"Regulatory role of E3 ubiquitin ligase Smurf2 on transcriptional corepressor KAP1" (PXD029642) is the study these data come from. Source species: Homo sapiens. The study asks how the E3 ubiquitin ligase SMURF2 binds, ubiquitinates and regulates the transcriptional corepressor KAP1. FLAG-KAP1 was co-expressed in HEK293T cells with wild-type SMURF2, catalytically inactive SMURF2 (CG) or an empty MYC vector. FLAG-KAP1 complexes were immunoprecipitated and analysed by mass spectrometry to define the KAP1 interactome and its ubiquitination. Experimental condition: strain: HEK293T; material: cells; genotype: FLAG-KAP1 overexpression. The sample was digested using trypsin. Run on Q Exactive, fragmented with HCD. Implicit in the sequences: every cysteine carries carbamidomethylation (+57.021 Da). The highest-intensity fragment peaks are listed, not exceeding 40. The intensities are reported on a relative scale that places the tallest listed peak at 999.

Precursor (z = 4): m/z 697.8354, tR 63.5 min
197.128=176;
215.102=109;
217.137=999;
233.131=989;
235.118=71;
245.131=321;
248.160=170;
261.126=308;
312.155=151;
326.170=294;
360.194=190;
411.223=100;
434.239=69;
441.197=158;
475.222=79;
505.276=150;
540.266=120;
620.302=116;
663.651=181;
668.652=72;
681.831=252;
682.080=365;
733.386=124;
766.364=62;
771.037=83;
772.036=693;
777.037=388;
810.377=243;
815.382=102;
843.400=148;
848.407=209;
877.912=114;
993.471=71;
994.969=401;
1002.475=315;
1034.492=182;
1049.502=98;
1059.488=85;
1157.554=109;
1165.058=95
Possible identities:
- M[Oxidation]IVDPVEPHGEMKFQWDLN[Deamidated]AWTK	0.99
Modified residues: oxidation on M1 and deamidation on N19; Chemical formula: C127H186N30O37S2; Mass error: +3.2 ppm; Explained intensity: 70%; Bond coverage: 13 of 22; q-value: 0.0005; Species: Homo sapiens; Residues the ladder does not order: M1-I2, P5-V6, P8-H9, G10-Q15, T22-K23
Fragment assignments: 197.128: b2-CH4SO, 215.102: internal VD, 233.131: a2, 235.118: internal PH, 248.160: y2, 261.126: b2, 312.155: internal VDP, 326.170: internal PVE, 360.194: b3, 411.223: b4-CH4SO, 434.239: y3, 441.197: internal DPVE, 475.222: b4, 505.276: y4, 620.302: y5, 663.651: y16³⁺, 681.831: p-CH4SO⁴⁺, 682.080: p-CH4SO⁴⁺ M+1, 733.386: y6, 772.036: y19³⁺, 810.377: y20³⁺, 843.400: y21³⁺, 848.407: y7, 877.912: b15²⁺, 994.969: y16²⁺, 1034.492: b9, 1059.488: y17²⁺, 1157.554: y19²⁺